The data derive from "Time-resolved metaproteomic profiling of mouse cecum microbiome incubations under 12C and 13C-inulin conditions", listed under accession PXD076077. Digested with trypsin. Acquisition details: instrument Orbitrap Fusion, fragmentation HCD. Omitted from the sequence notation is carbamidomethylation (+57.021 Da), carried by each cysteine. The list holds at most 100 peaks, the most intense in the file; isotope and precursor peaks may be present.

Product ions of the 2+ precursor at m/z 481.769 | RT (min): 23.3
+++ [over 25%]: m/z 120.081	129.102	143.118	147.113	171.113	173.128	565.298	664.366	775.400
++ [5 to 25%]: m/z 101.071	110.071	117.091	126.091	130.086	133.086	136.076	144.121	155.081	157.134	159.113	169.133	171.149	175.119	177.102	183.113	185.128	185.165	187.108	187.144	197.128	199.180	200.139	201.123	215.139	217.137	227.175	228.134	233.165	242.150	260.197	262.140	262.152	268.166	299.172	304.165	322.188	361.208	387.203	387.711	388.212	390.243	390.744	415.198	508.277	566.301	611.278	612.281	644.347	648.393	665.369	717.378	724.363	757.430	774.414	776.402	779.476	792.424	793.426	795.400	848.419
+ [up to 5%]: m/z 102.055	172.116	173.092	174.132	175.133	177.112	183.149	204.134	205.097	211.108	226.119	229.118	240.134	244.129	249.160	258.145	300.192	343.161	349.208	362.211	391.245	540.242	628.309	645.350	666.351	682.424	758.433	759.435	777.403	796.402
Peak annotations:
y1 +K 147.113
y2 +D 262.140
y3 +V 361.208
y4 +F 508.277
y5 +G 565.298
y6 +V 664.366
y7 +Q 792.424
b2 +AV 171.113
b3 +Q 299.172
y1-H2O 129.102
y1-NH3 130.086
y2-H2O 244.129
y7-H2O 774.414
y7-NH3 775.400
y7-H2O++ 387.711
a2 143.118
int VGF 304.165
immonium Q 101.071
immonium F 120.081
a2 M+1 144.121
b2 M+1 172.116
y3 M+1 362.211
y7-H2O++ M+1 388.212
y5 M+1 566.301
y6 M+1 665.369
y7-NH3 M+1 776.402
y7-NH3 M+2 777.403
y7 M+1 793.426
Best match: AVQVGFVDK
Probability: 99%
Mods: none; Explained intensity: 48%; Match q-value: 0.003; Precursor neutral mass: 961.523 Da; Specificity: one end was not made by the enzyme